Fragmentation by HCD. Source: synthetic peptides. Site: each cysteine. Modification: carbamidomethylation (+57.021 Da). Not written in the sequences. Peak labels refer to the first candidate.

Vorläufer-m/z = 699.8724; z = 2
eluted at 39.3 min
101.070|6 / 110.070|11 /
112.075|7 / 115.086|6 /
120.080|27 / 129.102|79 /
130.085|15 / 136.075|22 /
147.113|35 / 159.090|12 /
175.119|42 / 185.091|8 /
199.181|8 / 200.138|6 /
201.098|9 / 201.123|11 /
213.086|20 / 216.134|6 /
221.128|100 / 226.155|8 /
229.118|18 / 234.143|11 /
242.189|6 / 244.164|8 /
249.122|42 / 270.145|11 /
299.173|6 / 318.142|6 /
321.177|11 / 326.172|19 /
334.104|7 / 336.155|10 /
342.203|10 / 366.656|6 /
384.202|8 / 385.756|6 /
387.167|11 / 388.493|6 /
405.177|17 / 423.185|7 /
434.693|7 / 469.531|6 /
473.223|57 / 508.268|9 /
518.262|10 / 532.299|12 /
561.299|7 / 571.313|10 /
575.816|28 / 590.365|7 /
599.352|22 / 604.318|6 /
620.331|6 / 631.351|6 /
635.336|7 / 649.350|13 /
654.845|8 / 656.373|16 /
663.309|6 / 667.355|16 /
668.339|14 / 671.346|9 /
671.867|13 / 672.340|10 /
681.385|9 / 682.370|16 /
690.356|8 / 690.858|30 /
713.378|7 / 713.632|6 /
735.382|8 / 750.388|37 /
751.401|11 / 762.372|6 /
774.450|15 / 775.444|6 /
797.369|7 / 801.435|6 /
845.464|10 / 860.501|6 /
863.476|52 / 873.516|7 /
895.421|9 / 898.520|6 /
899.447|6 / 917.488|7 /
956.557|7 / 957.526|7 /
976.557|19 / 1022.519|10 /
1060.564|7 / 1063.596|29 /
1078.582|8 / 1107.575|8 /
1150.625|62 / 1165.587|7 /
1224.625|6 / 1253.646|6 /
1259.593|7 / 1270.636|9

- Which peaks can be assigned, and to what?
    120.080 Imm-F
  129.102 y_1-H2O
  130.085 y_1-NH3
  147.113 y_1
  201.123 internal SI
  216.134 y_2-H2O
  221.128 a_2
  234.143 y_2
  249.122 b_2
  318.142 b_3-H2O
  321.177 y_3
  336.155 b_3
  405.177 b_4-H2O
  423.185 b_4
  518.262 b_5-H2O
  532.299 y_9++
  575.816 y_10++
  590.365 y_5
  631.351 b_6-H2O
  649.350 b_6
  690.858 precursor-H2O++
  750.388 y_6
  845.464 y_7-H2O
  863.476 y_7
  976.557 y_8
  1060.564 b_9-H2O
  1063.596 y_9
  1078.582 b_9
  1150.625 y_10
  1165.587 b_10

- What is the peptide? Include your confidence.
    TFSSILCRLSSK (99%)

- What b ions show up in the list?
  b2, b3, b4, b6, b9 and b10.

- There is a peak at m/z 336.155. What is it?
  The peak at m/z 336.155 comes from b_3, that is, the first 3 residues (TFS), charge 1+.

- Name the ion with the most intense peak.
  m/z 221.128: a_2, the first 2 residues (TF), charge 1+, minus CO.